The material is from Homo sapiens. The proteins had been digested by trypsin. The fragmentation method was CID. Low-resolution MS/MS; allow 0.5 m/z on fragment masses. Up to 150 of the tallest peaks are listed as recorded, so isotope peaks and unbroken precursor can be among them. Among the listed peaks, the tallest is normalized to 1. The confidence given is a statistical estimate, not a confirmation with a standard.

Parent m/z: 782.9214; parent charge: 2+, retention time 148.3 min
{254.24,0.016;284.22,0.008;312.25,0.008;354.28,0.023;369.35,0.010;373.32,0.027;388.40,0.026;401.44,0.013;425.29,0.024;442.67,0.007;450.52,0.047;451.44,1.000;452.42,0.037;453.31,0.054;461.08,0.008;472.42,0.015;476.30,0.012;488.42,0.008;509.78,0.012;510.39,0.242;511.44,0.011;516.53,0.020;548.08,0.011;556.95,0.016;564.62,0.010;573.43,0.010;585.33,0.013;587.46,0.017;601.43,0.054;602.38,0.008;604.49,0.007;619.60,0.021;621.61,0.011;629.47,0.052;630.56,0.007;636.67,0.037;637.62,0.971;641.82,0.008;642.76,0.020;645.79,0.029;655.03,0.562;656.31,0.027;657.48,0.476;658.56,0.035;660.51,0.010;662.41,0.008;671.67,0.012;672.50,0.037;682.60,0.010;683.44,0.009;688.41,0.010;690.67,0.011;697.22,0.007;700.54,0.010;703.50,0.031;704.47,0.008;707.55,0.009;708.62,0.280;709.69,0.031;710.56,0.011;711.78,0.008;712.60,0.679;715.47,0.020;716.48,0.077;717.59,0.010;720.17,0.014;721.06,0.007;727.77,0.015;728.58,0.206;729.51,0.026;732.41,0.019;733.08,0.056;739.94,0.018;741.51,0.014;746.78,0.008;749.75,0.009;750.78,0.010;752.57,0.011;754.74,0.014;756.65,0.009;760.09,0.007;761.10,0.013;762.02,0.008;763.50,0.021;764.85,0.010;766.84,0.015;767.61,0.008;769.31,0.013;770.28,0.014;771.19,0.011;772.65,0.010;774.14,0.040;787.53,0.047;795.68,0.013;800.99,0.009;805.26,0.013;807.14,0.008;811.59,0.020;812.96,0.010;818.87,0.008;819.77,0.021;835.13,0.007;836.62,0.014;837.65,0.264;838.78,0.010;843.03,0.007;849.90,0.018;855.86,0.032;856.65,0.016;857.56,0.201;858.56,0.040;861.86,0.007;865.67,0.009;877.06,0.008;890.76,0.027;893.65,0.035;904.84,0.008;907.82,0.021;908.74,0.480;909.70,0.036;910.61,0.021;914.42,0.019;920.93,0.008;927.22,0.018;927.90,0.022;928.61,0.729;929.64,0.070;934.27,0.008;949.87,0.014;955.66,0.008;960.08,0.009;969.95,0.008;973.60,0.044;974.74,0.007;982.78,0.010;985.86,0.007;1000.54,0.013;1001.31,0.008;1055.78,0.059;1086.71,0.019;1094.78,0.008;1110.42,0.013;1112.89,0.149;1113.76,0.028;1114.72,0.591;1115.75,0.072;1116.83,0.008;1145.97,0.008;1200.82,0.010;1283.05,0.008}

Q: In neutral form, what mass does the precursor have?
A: By the relation M = (m/z − 1.00728) × 2, M is 1563.828 Da.

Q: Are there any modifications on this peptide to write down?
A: Yes. Modification list: acetylation on the N-terminus and a TMTpro tag on K11.

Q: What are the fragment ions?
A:
mz,ion
451.44,y1 +K(tmtpro)
637.62,y2 +W
708.62,y3 +A
837.65,y4 +E
908.74,y5 +A
1055.78,y6 +F
1112.89,y7 +G
655.03,y9++ +PV
712.60,y10++ +D
354.28,b3 +(ac)-VDP
453.31,b4 +V
510.39,b5 +G
657.48,b6 +F
728.58,b7 +A
857.56,b8 +E
928.61,b9 +A
1114.72,b10 +W
619.60,y2-H2O
890.76,y5-H2O
629.47,a6
774.14,parent-H2O++
452.42,y1 M+1
511.44,b5 M+1
658.56,b6 M+1
709.69,y3 M+1
729.51,b7 M+1
838.78,y4 M+1
858.56,b8 M+1
909.70,y5 M+1
929.64,b9 M+1
1113.76,y7 M+1
1115.75,b10 M+1

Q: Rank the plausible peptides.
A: (ac)-VDPVGFAEAWK(tmtpro)
Confidence in the match: confident

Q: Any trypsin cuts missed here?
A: Missed cleavages: none.

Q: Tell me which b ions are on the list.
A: b3, b4, b5, b6, b7, b8, b9 and b10.

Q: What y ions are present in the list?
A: y1, y2, y3, y4, y5, y6, y7, y9 and y10.

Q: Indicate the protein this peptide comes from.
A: Breakpoint cluster region protein (BCR, P11274), residues 2 to 12.